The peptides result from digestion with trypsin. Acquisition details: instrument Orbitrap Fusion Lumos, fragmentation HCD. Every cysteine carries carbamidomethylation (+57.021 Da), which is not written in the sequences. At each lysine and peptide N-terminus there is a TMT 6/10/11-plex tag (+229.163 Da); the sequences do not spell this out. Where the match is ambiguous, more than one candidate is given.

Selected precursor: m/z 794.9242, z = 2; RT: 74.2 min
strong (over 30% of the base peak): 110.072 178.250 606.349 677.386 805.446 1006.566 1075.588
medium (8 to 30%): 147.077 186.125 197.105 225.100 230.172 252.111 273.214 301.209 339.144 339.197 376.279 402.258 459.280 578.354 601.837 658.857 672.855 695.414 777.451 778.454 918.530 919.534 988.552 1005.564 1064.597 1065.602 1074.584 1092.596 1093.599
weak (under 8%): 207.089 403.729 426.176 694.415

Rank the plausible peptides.
ATGFAQLSSHNVQ 99%

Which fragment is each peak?
110.072: imm H
147.077: y1
197.105: int SH-CO
207.089: int SH-H2O
225.100: int SH
230.172: whole tag
252.111: int HN
273.214: a1
301.209: b1
339.144: int SHN
402.258: b2
426.176: int SSHN
459.280: b3
578.354: a4
606.349: b4
677.386: b5
777.451: a6
805.446: b6
918.530: b7
1005.564: b8
1064.597: a9
1065.602: a9 isotope
1074.584: b9-H2O
1092.596: b9

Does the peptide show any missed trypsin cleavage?
Missed cleavages: none.

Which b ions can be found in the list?
b1, b2, b3, b4, b5, b6, b7, b8 and b9.